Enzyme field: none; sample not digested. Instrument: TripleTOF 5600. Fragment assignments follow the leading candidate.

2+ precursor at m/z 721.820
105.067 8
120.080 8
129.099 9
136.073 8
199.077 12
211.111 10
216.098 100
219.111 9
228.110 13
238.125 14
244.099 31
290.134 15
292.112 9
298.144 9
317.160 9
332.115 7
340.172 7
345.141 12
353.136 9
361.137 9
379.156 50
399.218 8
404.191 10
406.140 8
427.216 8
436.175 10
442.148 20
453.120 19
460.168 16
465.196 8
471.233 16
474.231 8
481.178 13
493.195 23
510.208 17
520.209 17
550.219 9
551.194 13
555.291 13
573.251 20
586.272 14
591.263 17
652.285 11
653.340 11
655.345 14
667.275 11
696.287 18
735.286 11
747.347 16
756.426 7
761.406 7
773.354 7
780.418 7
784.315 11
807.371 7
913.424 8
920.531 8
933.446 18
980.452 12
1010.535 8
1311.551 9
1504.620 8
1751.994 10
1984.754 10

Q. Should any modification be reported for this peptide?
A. No modification to report.

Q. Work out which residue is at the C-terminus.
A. L/I (leucine or isoleucine).

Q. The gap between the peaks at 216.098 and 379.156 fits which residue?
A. gap=163.058; residue=tyrosine (Y); residue mass=163.063

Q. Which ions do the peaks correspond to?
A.
| m/z | ion |
|---|---|
| 591.263 | y5 |
| 747.347 | y7 +GV |
| 933.446 | y8 +W |
| 216.098 | b2 +SQ |
| 379.156 | b3 +Y |
| 510.208 | b4 +M |
| 696.287 | b5 +W |
| 980.452 | b8 +GVQ |
| 1311.551 | b11 +DTD |
| 573.251 | y5-H2O |
| 199.077 | b2-NH3 |
| 361.137 | b3-H2O |
| 493.195 | b4-NH3 |
| 735.286 | b6-H2O |
| 332.115 | int. DTD |
| 345.141 | int. QDT |
| 460.168 | int. QDTD |
| 471.233 | int. WGVQ |
| 136.073 | immonium Y |

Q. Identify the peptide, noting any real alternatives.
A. SQYMWGVQDTDL [0.99]

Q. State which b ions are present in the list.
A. b2, b3, b4, b5, b8 and b11.

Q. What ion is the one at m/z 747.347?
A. What appears at m/z 747.347 is y7, namely the last 7 residues (GVQDTDL), charge 1+.

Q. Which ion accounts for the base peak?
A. The ion observed at m/z 216.098 is b2. It represents the first 2 residues (SQ), charge 1+.